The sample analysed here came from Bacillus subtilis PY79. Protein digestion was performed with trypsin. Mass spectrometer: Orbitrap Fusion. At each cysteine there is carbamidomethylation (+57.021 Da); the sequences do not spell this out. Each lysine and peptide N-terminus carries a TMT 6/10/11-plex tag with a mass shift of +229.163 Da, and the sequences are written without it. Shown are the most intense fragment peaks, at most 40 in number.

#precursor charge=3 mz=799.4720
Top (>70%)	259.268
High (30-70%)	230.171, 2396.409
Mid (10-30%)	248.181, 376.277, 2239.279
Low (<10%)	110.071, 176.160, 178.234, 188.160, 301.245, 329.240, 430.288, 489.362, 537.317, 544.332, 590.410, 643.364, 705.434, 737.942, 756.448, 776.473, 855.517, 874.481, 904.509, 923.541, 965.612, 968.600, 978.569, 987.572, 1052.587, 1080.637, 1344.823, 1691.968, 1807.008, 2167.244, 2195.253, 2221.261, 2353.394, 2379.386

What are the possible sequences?
VTNQTTLKEFADTLK
Match probability: 0.99

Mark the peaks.
376.277 y1
489.362 y2
590.410 y3
705.434 y4
776.473 y5
923.541 y6
1052.587 y7
329.240 b1
430.288 b2
544.332 b3
874.481 b6
987.572 b7
1344.823 b8
1691.968 b11
1807.008 b12
301.245 a1
2396.409 precursor
230.171 whole tag